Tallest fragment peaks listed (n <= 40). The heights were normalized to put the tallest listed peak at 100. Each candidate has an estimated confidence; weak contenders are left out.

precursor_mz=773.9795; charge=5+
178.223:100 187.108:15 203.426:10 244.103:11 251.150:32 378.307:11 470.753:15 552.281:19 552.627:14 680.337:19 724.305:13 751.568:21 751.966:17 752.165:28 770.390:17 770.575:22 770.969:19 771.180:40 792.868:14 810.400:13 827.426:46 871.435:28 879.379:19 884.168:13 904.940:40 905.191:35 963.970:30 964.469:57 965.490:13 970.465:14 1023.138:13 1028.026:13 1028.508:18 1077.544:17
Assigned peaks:
* 827.426 = y15^2+
* 963.970 = y17^2+
* 1077.544 = y19^2+
* 810.400 = y21^3+
* 251.150 = b2
* 792.868 = b12^2+
* 970.465 = b15^2+
* 770.575 = parent-NH3^5+
* 964.469 = y17^2+ M+1
Shortlist:
  LHSFESHK(gg)DEIFQVQWSPHNETILASSGTDRR: 60%
  something else: 40%

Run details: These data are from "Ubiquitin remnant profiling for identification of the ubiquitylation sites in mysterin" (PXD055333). The biological material was derived from Homo sapiens. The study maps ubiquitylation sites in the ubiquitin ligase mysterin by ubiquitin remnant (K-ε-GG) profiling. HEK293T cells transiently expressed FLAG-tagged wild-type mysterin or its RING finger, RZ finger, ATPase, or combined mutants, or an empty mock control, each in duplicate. Sample conditions: strain: HEK293T; material: cells; extract: K-ε-GG ubiquitin remnant peptide enrichment. Digest: trypsin. Spectra from Orbitrap Fusion Lumos, fragmentation method HCD.